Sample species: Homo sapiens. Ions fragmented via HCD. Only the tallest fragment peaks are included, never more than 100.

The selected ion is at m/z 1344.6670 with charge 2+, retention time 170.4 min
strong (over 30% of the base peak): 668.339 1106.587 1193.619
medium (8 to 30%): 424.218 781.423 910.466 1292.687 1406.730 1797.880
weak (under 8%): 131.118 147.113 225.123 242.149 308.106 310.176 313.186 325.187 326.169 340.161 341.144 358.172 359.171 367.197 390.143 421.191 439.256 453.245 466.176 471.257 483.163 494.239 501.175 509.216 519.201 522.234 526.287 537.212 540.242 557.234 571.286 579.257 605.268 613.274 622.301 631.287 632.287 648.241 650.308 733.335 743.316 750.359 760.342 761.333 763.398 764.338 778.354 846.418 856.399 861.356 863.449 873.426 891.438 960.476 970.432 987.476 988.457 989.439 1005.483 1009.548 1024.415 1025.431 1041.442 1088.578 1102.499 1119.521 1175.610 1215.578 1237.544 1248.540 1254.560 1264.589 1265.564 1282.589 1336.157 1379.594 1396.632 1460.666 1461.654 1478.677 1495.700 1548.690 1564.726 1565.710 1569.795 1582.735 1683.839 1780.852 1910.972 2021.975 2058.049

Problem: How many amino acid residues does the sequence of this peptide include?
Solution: A total of 24 residues.

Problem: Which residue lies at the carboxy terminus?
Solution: Lysine, K.

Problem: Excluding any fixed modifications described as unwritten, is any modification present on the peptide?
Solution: Yes, the following: carbamidomethylation on C6.

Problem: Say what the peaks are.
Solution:
  147.113 y1 +K
  310.176 y2 +Y
  367.197 y3 +G
  424.218 y4 +G
  571.286 y5 +F
  668.339 y6 +P
  781.423 y7 +L
  910.466 y8 +E
  1106.587 y10 +PV
  1193.619 y11 +S
  1292.687 y12 +V
  1406.730 y13 +N
  1569.795 y14 +Y
  1683.839 y15 +N
  1797.880 y16 +N
  1910.972 y17 +I
  242.149 b2 +LQ
  313.186 b3 +A
  471.257 b5 +GT
  631.287 b6 +C(cam)
  778.354 b7 +F
  891.438 b8 +I
  1005.483 b9 +N
  1119.521 b10 +N
  1282.589 b11 +Y
  1396.632 b12 +N
  1495.700 b13 +V
  1582.735 b14 +S
  1088.578 y10-H2O
  1175.610 y11-H2O
  1780.852 y16-NH3
  1215.578 y22-NH3^2+
  225.123 b2-NH3
  453.245 b5-H2O
  613.274 b6-H2O
  760.342 b7-H2O
  761.333 b7-NH3
  873.426 b8-H2O
  987.476 b9-H2O
  988.457 b9-NH3
  1102.499 b10-NH3
  1265.564 b11-NH3
  1379.594 b12-NH3
  1478.677 b13-NH3
  1564.726 b14-H2O
  1565.710 b14-NH3
  750.359 a7
  863.449 a8
  1336.157 precursor-NH3^2+
  308.106 internal C(cam)F
  326.169 internal PVE
  358.172 internal QAGT
  359.171 internal PFGG
  390.143 internal AGTC(cam)
  421.191 internal C(cam)FI
  439.256 internal PVEL
  466.176 internal GTC(cam)F
  522.234 internal TC(cam)FI

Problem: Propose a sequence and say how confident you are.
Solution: {"LQAGTC(cam)FINNYNVSPVELPFGGYK": "98%"}

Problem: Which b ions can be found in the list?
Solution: b2, b3, b5, b6, b7, b8, b9, b10, b11, b12, b13 and b14.

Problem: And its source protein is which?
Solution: 4-trimethylaminobutyraldehyde dehydrogenase (ALDH9A1, P49189), residues 438 to 461.

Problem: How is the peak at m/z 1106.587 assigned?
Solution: The m/z 1106.587 peak is y10, meaning the last 10 residues (PVELPFGGYK), charge 1+.